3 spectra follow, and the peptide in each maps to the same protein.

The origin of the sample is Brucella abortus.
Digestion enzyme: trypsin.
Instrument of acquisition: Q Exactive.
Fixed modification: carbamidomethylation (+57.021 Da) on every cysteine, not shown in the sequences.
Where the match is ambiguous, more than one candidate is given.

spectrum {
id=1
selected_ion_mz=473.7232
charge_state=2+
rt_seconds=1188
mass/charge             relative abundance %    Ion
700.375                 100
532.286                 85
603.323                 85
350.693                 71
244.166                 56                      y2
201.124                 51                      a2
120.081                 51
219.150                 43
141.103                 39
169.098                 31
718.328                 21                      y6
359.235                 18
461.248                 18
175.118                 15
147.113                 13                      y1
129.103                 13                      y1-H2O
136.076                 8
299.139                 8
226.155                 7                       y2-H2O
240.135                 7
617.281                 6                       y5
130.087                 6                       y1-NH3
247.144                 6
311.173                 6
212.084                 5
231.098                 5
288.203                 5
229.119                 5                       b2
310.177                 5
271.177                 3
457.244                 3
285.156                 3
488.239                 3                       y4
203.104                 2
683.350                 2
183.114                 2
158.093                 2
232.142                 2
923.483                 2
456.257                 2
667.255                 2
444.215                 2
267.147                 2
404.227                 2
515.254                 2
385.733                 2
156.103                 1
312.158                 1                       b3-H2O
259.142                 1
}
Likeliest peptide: DLTEEDPK (very high, 99%)
Further peaks fit a co-eluting peptide: FVPAAGQTR [z=2] - 175.118 -> y1 | 247.144 -> b2 | 404.227 -> y3 | 461.248 -> y4 | 532.286 -> y5 | 603.323 -> y6 | 700.375 -> y7

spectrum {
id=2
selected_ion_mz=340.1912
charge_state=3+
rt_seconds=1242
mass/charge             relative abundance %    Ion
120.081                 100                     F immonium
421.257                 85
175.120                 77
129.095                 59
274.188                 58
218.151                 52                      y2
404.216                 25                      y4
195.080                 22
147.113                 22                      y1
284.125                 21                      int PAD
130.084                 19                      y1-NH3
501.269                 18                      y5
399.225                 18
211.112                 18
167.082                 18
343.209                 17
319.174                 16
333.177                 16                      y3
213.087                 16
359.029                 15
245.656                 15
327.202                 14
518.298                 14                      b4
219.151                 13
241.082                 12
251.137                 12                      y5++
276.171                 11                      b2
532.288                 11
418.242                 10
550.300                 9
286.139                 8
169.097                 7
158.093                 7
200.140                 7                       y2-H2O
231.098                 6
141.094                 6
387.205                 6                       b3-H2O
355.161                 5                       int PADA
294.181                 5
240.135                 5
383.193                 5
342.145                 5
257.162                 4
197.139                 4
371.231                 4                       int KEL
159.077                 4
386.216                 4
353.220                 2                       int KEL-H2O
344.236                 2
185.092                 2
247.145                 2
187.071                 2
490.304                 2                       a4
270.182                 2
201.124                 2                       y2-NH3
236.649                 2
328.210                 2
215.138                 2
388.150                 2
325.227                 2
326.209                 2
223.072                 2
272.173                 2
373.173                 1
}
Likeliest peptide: FKELPADAK (very high, 99%)

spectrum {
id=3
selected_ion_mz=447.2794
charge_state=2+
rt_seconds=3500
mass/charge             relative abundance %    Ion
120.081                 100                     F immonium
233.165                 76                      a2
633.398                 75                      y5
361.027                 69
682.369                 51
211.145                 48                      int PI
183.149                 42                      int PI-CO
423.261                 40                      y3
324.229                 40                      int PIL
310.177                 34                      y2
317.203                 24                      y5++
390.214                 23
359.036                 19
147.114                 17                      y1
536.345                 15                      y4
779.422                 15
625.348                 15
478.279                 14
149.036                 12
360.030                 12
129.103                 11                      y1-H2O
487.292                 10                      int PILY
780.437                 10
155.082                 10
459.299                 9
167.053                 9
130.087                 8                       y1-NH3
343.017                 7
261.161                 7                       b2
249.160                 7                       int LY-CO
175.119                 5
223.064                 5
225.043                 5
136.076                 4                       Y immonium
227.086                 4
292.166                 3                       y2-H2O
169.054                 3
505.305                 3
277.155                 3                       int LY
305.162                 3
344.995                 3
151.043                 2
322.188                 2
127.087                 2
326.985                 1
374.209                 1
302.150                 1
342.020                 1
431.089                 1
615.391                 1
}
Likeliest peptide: LFPILYK (very high, 99%)

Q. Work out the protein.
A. Succinate--CoA ligase [ADP-forming] subunit beta (sucC, Q57AX2).

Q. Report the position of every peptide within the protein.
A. FKELPADAK (59-67), LFPILYK (190-196), DLTEEDPK (244-251).

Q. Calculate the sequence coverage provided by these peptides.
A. 24/398 residues (6%).